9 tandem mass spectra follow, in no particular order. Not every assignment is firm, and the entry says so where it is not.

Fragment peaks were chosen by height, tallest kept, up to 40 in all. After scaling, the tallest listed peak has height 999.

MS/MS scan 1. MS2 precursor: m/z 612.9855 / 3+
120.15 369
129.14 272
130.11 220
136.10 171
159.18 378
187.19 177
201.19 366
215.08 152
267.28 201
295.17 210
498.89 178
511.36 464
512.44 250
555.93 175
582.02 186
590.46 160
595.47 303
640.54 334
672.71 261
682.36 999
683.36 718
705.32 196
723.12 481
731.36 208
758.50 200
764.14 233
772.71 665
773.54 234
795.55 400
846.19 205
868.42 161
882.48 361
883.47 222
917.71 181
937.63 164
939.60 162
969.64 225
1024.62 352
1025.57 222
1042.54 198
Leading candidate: KVIGIEC[+125.0477]SSISDYAVK
Assignment confidence: very likely
Could also be: none close
Protein: Protein arginine N-methyltransferase 1 (PRMT1, Q99873)
What each peak is: 129.14 -> y1-H2O; 136.10 -> imm(Y); 159.18 -> y3++; 511.36 -> b5; 590.46 -> y10-H2O++; 595.47 -> y5; 640.54 -> b6; 682.36 -> y6; 795.55 -> y7; 846.19 -> b15++ or y15-H2O++; 868.42 -> b7; 882.48 -> y8; 883.47 -> y8 isotope; 937.63 -> b8-H2O; 969.64 -> y9; 1024.62 -> b9-H2O; 1025.57 -> b9-H2O isotope; 1042.54 -> b9

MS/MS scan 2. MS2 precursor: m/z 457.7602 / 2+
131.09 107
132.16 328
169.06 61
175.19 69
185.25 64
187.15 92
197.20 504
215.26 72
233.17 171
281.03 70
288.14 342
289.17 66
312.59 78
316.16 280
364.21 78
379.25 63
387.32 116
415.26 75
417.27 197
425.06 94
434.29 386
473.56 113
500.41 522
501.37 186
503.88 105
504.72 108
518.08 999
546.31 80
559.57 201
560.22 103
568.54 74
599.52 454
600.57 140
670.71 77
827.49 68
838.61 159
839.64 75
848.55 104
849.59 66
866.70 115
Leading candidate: SC[+125.0477]VIVIR
Assignment confidence: likely
Could also be: SC[+125.0477]VIVLR (long shot)
I/L variants: identical fragment masses.
What each peak is (first sequence): 175.19 -> y1; 288.14 -> a2; 316.16 -> b2; 387.32 -> y3; 415.26 -> b3; 500.41 -> y4; 501.37 -> y4 isotope; 599.52 -> y5; 600.57 -> y5 isotope; 827.49 -> y6

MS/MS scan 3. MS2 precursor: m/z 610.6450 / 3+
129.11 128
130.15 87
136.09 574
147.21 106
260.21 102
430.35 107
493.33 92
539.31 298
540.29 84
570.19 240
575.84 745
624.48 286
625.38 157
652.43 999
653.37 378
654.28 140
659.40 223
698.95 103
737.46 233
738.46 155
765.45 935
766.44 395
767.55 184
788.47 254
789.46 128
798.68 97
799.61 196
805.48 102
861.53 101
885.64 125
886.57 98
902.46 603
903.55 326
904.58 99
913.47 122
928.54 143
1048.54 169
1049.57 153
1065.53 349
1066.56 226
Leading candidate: RGPC[+125.0477]IIYNEDNGIIK
Assignment confidence: very likely
Could also be: none close
Protein: Large ribosomal subunit protein uL4 (RPL4, P36578)
What each peak is: 129.11 -> a1 or y1-H2O; 136.09 -> imm(Y); 147.21 -> y1; 260.21 -> y2; 430.35 -> y4; 539.31 -> b4; 540.29 -> b4 isotope; 652.43 -> b5; 653.37 -> b5 isotope; 659.40 -> y6; 737.46 -> a6; 765.45 -> b6; 766.44 -> b6 isotope; 788.47 -> y7; 789.46 -> y7 isotope; 902.46 -> y8; 903.55 -> y8 isotope; 928.54 -> b7; 1048.54 -> y9-NH3; 1065.53 -> y9; 1066.56 -> y9 isotope

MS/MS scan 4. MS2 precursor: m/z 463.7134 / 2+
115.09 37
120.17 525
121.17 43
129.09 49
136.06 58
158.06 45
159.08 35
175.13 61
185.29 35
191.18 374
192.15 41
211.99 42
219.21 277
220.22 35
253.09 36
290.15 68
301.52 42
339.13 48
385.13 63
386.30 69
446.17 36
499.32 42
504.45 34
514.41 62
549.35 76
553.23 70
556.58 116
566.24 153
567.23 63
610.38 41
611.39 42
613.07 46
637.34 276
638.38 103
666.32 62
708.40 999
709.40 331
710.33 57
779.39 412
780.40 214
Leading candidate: FAAAYC[+125.0477]R
Assignment confidence: very likely
Could also be: none close
Protein: Pyruvate dehydrogenase E1 component subunit alpha, somatic form, mitochondrial (PDHA1, P08559)
What each peak is: 136.06 -> imm(Y); 158.06 -> y1-NH3; 175.13 -> y1; 191.18 -> a2; 219.21 -> b2; 290.15 -> b3; 385.13 -> y2-H2O; 566.24 -> y3; 567.23 -> y3 isotope; 637.34 -> y4; 638.38 -> y4 isotope; 708.40 -> y5; 709.40 -> y5 isotope; 779.39 -> y6; 780.40 -> y6 isotope

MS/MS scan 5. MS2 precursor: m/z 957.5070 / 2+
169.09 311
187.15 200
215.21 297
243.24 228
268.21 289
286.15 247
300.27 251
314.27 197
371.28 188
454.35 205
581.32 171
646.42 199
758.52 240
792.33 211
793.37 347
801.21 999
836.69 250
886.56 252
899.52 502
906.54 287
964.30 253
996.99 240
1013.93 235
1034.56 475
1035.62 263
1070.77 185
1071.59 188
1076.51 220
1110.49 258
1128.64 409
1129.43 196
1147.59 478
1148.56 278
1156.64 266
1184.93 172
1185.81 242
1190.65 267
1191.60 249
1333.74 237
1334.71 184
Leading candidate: ELAPAVSVLQLFC[+125.0477]SSPK
Assignment confidence: very likely
Could also be: none close
What each peak is: 215.21 -> a2; 243.24 -> b2; 286.15 -> a3; 314.27 -> b3; 454.35 -> a5; 581.32 -> b6; 646.42 -> y5; 793.37 -> y6; 801.21 -> y14++; 836.69 -> y15++; 906.54 -> y7; 1034.56 -> y8; 1035.62 -> y8 isotope; 1147.59 -> y9; 1148.56 -> y9 isotope; 1333.74 -> y11; 1334.71 -> y11 isotope

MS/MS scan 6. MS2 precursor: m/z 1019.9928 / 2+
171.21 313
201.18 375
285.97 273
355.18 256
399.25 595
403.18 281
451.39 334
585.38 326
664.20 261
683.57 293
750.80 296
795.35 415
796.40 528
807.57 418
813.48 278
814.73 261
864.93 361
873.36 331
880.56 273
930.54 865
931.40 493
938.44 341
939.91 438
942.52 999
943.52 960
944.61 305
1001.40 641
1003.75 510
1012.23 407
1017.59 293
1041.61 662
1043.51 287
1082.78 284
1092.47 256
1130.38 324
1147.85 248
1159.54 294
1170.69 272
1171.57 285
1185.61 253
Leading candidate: GLLDLC[+125.0477]EEVFGTADLYR
Assignment confidence: very likely
Could also be: none close
Protein: DnaJ homolog subfamily C member 9 (DNAJC9, Q8WXX5)
What each peak is: 171.21 -> b2; 399.25 -> b4; 451.39 -> y3; 795.35 -> y7; 942.52 -> y8; 1041.61 -> y9; 1170.69 -> y10

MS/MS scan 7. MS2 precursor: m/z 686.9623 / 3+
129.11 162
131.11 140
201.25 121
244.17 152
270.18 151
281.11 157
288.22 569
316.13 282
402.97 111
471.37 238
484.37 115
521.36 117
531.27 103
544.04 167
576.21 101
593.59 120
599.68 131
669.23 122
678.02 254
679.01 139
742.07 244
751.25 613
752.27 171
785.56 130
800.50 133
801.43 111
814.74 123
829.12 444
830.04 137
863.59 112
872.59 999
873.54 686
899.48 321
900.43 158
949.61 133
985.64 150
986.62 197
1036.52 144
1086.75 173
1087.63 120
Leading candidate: SC[+125.0477]SGVEFSTSGHAYTDTGK
Assignment confidence: very likely
Could also be: none close
Protein: Non-selective voltage-gated ion channel VDAC3 (VDAC3, Q9Y277)
What each peak is: 129.11 -> y1-H2O; 288.22 -> a2; 316.13 -> b2; 402.97 -> b3 or y12-H2O+++; 521.36 -> y5; 531.27 -> a5; 742.07 -> y14-H2O++; 751.25 -> y14++; 800.50 -> y15++; 829.12 -> y16++; 863.59 -> y17-H2O++; 872.59 -> y17++; 949.61 -> y9; 986.62 -> y18++; 1036.52 -> y10

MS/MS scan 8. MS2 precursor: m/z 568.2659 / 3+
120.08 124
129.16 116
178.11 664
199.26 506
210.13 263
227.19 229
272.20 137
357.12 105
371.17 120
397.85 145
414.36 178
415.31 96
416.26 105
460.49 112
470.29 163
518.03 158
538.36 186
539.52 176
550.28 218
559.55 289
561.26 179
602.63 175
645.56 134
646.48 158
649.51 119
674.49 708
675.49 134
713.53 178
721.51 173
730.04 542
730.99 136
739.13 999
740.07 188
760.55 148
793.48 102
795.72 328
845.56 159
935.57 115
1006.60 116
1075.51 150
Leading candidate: ILEGSGATEFHC[+125.0477]SAR
Assignment confidence: very likely
Could also be: none close
Protein: Copper homeostasis protein cutC homolog (CUTC, Q9NTM9)
What each peak is: 120.08 -> imm(F); 199.26 -> a2; 227.19 -> b2; 538.36 -> y8++; 561.26 -> y4; 602.63 -> y10++; 674.49 -> y12++; 739.13 -> y13++; 795.72 -> y14++; 845.56 -> y6; 1075.51 -> y8

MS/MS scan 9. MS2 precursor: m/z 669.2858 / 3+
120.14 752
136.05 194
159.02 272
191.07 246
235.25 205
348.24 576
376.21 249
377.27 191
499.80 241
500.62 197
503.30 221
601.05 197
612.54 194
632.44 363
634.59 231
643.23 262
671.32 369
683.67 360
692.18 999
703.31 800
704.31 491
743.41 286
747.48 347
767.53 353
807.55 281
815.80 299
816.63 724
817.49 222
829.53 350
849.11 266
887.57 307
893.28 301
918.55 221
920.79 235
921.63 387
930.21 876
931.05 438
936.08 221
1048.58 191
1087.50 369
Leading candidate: FC[+125.0477]FTPHTEEGC[+125.0477]LSER
Assignment confidence: very likely
Could also be: none close
Protein: Fatty acid synthase (FASN, P49327)
What each peak is: 120.14 -> imm(F); 348.24 -> a2; 376.21 -> b2; 643.23 -> y10++; 692.18 -> y11++; 703.31 -> b5-H2O; 815.80 -> y13++; 918.55 -> y7; 920.79 -> y14-H2O++; 930.21 -> y14++

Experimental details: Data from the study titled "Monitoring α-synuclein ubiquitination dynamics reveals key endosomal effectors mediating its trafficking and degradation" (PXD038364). The sample under study is from Homo sapiens. Enzyme used for proteolysis: trypsin. Fragment masses are of low resolution, good to about 0.5 m/z.